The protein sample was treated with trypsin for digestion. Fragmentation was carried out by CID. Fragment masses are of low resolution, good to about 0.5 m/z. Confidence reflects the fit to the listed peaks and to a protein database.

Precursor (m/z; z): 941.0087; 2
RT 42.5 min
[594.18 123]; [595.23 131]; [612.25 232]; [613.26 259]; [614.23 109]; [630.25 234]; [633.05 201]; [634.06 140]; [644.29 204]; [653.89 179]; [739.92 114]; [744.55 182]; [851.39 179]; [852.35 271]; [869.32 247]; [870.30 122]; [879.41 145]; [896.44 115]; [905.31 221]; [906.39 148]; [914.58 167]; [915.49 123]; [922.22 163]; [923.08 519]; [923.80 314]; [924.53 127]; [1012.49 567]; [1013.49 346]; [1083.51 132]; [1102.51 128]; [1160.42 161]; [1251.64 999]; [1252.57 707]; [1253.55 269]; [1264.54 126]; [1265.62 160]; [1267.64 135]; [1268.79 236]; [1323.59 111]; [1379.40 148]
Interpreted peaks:
y13: 1251.64
y13+i: 1252.57
y10: 1012.49
y10+i: 1013.49
b9-NH3: 852.35
b6-NH3: 613.26
b9: 869.32
b6: 630.25
b6-H2O: 612.25
y6: 644.29
b9-H2O: 851.39
y11: 1083.51
y9: 915.49
b9+i: 870.30
b6-NH3+i: 614.23
Best match: IENTTAPAAPLSAPVATTR
Posterior probability: 90%
Mods: none; Monoisotopic mass: 1880.0003 Da; Matched intensity: 51%; Backbone bonds with an ion: 5 of 18; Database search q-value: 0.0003; Order not shown by the fragments: I1-A6, P7-A8, L11-A13, P14-R19